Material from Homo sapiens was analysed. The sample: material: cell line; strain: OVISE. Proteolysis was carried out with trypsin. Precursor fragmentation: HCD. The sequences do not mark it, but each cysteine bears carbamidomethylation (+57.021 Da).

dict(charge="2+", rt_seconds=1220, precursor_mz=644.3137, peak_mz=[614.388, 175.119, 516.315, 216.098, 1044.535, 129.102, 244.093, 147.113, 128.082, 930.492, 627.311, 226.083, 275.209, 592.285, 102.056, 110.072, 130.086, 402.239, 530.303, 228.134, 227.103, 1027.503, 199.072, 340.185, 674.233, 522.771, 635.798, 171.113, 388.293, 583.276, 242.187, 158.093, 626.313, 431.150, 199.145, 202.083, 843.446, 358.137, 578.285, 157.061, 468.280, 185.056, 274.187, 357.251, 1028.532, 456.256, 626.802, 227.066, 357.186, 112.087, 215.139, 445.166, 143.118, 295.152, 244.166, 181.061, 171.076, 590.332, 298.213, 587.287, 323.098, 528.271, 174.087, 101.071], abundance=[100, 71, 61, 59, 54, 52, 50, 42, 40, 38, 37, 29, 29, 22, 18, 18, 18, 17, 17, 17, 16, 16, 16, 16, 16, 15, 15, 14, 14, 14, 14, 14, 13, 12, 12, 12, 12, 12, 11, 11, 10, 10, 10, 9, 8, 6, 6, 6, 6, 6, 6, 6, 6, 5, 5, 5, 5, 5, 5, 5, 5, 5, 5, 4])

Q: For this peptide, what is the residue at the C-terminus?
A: Residue: lysine (K).

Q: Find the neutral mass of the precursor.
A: By the relation M = (m/z − 1.00728) × 2, M is 1286.613 Da.

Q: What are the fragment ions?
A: 147.113 y(1), 275.209 y(2), 388.293 y(3), 614.388 y(5), 930.492 y(8), 1044.535 y(9), 522.771 y(9) 2+, 587.287 y(10) 2+, 244.093 b(2), 358.137 b(3), 445.166 b(4), 674.233 b(6), 129.102 y(1)-H2O, 130.086 y(1)-NH3, 1027.503 y(9)-NH3, 578.285 y(10)-H2O 2+, 226.083 b(2)-H2O, 227.066 b(2)-NH3, 216.098 a(2), 635.798 p-NH3 2+, 174.087 int(NS-CO), 202.083 int(NS), 227.103 int(PE), 242.187 int(LK), 340.185 int(PEL), 431.150 int(NSND), 468.280 int(PELK), 102.056 E immonium

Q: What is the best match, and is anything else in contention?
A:
  NENSNDPELKK - 99%